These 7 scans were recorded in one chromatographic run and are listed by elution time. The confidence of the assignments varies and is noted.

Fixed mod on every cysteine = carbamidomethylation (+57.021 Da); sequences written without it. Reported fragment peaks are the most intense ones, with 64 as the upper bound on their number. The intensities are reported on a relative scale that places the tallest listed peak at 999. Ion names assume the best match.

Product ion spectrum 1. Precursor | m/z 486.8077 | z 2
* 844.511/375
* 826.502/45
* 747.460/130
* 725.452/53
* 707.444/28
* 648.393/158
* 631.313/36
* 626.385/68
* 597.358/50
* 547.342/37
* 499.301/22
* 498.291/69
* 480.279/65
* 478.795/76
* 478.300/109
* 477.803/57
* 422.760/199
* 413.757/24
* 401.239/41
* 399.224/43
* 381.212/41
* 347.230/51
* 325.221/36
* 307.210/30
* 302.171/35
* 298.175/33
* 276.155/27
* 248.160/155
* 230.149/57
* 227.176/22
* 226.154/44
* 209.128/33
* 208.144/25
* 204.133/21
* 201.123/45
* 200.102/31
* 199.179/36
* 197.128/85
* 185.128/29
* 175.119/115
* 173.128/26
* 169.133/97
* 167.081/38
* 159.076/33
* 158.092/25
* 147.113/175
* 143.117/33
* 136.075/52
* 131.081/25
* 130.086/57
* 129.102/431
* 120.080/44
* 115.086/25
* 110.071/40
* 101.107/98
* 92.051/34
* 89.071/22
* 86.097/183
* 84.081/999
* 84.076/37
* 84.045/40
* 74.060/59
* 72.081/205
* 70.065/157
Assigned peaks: 84.081 = imm. K-NH3 | 129.102 = y1-H2O | 844.511 = y8 | 72.081 = imm. V | 422.760 = y8++ | 86.097 = imm. L/I | 147.113 = y1 | 648.393 = y6 | 70.065 = imm. P | 248.160 = y2 | 747.460 = y7 | 478.300 = precursor-NH3++ | 101.107 = a1 | 169.133 = int. PV-CO | 197.128 = int. PV | 498.291 = int. PVITS | 626.385 = b6 | 74.060 = imm. T | 230.149 = y2-H2O | 130.086 = y1-NH3 | 477.803 = precursor-H2O++ | 725.452 = b7 | 347.230 = y3 | 597.358 = int. PVITSV | 201.123 = int. VT | 826.502 = b8 | 226.154 = b2 | 401.239 = int. VITS | 325.221 = b3 | 302.171 = int. ITS | 209.128 = b2-NH3 | 307.210 = b3-H2O | 707.444 = b7-H2O | 173.128 = int. VT-CO | 208.144 = b2-H2O | 413.757 = b8++
Peptide matches:
- KPVITSVTK (probable, 85%)
- something unlisted (unlikely, 15%)

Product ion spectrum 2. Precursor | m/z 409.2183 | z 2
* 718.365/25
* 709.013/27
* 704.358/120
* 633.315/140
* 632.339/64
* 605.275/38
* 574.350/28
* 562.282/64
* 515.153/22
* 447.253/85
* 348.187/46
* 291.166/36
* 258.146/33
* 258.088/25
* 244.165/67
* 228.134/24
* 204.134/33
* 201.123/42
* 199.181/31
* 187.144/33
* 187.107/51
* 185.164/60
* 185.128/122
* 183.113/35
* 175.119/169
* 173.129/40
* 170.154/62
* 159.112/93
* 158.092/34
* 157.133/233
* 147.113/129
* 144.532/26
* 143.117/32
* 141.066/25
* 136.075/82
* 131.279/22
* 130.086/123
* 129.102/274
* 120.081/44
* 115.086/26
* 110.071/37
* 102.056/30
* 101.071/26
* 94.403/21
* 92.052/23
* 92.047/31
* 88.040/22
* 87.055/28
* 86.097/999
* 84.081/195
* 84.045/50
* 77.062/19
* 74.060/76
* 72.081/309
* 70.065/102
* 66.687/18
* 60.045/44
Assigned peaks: none
Peptide matches: unassigned

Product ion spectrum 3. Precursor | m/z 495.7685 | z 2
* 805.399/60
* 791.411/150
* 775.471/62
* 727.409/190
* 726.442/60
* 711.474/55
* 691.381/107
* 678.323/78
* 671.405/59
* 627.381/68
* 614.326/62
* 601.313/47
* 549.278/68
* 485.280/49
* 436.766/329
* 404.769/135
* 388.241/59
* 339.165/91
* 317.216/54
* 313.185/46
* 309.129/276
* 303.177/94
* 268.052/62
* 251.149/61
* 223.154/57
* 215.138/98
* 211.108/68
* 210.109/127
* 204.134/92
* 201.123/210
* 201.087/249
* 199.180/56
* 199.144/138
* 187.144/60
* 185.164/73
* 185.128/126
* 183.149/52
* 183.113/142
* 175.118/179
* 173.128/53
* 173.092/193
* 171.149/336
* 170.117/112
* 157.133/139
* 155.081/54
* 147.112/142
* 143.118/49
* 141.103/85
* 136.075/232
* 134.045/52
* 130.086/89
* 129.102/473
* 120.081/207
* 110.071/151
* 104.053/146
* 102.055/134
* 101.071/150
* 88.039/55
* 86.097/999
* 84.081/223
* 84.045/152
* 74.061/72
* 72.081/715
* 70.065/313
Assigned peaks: 86.097 = imm. L/I | 72.081 = imm. V | 129.102 = y1-H2O | 201.087 = b2 | 84.081 = imm. K-NH3 | 173.092 = a2 | 84.045 = imm. E-H2O | 104.053 = imm. M | 147.112 = y1 | 102.055 = imm. E | 691.381 = y7 | 204.134 = y2 | 339.165 = b4-H2O | 130.086 = y1-NH3 | 627.381 = y7-CH4SO | 317.216 = y3
Peptide matches:
- AEVGM(ox)GLIGK (likely, 70%)
- something unlisted (unlikely, 30%)

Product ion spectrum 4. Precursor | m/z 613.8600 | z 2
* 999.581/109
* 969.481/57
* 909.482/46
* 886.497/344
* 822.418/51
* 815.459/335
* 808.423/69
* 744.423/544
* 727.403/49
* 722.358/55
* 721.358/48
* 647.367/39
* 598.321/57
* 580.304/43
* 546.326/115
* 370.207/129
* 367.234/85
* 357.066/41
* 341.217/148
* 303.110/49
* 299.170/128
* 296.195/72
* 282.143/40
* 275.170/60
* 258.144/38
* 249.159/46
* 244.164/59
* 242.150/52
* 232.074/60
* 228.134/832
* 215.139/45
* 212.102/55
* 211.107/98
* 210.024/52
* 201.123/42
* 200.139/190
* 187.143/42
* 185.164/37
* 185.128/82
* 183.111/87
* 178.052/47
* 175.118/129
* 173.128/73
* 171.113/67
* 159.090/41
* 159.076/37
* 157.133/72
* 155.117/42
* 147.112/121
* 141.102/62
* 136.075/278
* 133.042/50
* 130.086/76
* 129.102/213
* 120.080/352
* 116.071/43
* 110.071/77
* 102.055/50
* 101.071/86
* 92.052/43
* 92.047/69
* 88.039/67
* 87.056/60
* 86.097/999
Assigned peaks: 86.097 = imm. L/I | 228.134 = b2 | 744.423 = y7 | 886.497 = y9 | 815.459 = y8 | 129.102 = y1-H2O | 200.139 = a2 | 341.217 = b3 | 370.207 = int. NIAA | 299.170 = int. NIA | 147.112 = y1 | 546.326 = y5 | 999.581 = y10 | 211.107 = b2-NH3 | 101.071 = imm. Q | 185.128 = int. IA | 130.086 = y1-NH3 | 157.133 = int. IA-CO | 171.113 = int. GL | 87.056 = imm. N | 275.170 = y2 | 598.321 = int. PTTGLQ | 242.150 = int. LQ | 727.403 = y7-NH3 | 647.367 = y6 | 258.144 = y2-NH3 | 159.076 = int. TG
Peptide matches:
- INIAAPTTGLQK (confident, 98%)

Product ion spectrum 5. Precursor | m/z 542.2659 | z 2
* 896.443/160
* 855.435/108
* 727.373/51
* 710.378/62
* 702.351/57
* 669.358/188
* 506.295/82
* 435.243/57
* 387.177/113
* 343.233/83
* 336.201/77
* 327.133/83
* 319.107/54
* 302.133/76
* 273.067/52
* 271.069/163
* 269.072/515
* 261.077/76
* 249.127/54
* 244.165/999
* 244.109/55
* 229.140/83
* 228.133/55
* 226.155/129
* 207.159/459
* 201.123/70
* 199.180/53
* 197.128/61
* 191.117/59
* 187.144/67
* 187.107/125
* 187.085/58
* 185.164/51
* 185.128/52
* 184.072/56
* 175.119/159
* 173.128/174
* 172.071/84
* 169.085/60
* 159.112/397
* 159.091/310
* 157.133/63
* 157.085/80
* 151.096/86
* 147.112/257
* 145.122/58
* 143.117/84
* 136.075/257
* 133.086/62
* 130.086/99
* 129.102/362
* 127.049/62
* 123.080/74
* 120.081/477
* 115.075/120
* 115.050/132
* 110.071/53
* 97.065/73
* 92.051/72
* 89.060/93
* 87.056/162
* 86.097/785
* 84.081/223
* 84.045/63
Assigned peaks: 244.165 = y2 | 129.102 = y1-H2O | 159.091 = imm. W | 136.075 = imm. Y | 147.112 = y1 | 84.081 = imm. K-NH3 | 669.358 = y5 | 87.056 = a2 | 115.050 = b2 | 226.155 = y2-H2O | 855.435 = y6 | 130.086 = y1-NH3 | 172.071 = b3 | 343.233 = y3 | 506.295 = y4
Peptide matches:
- GGGGWYYVPK (confident, 99%)

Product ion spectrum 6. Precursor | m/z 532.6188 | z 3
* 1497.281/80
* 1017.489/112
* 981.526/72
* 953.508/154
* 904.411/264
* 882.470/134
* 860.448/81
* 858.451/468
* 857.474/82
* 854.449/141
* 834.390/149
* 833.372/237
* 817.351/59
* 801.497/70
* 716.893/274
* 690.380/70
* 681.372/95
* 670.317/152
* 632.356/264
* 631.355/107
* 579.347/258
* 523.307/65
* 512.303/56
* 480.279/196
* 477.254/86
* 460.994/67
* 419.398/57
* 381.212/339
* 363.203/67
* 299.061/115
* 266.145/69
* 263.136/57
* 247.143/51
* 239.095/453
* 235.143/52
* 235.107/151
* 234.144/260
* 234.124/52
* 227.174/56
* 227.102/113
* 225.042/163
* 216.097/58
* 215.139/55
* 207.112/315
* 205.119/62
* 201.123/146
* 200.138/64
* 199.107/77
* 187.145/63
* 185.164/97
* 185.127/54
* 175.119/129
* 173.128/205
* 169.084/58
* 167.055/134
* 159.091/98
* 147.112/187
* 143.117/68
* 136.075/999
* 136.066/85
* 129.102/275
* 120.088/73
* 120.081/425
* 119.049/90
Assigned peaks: 136.075 = imm. Y | 120.081 = imm. F | 381.212 = y3 | 207.112 = a2 | 129.102 = y1-H2O | 716.893 = y13++ | 234.144 = y2 | 579.347 = y5 | 480.279 = y4 | 147.112 = y1 | 235.107 = b2 | 1017.489 = b9 | 681.372 = y12++ | 363.203 = y3-H2O
Peptide matches:
- YAERPTEAVVVFSK (confident, 98%)

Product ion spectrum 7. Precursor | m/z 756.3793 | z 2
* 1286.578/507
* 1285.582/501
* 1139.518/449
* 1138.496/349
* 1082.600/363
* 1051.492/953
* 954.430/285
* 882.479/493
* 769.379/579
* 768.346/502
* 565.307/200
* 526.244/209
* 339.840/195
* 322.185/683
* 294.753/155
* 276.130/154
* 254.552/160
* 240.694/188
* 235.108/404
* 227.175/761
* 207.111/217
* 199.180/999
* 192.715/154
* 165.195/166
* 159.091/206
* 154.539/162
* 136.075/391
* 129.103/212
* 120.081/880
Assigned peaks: 199.180 = a2 | 1051.492 = y8 | 120.081 = imm. F | 227.175 = b2 | 1286.578 = y10 M+1 | 768.346 = y6 | 1285.582 = y10 | 882.479 = b8-H2O | 235.108 = int. FS | 136.075 = imm. Y | 1138.496 = y9 | 954.430 = y7 | 526.244 = y8++ | 159.091 = imm. W
Peptide matches:
- LIFSPWVGYNCR (likely, 80%)
- something unlisted (unlikely, 20%)

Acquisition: Seawater sequentially filtered (10, 3, 0.2 µm); 0.2 µm filter proteins extracted, TCA precipitated, SDS-PAGE separated into 20 gel slices, in-gel trypsin digestion; label-free LC-MS/MS on Q Exactive. Recorded for this sample: organism: bacterioplankton community (unclassified bacteria); material: seawater, 0.2-3 µm filter fraction (free-living bacteria); setting: coastal North Sea, 1 m depth, spring phytoplankton bloom; time: sampling day 7; time of day: 9 pm (late); fraction: gel slice 19. Proteolysis: trypsin. How were the spectra acquired? On Q Exactive, using HCD.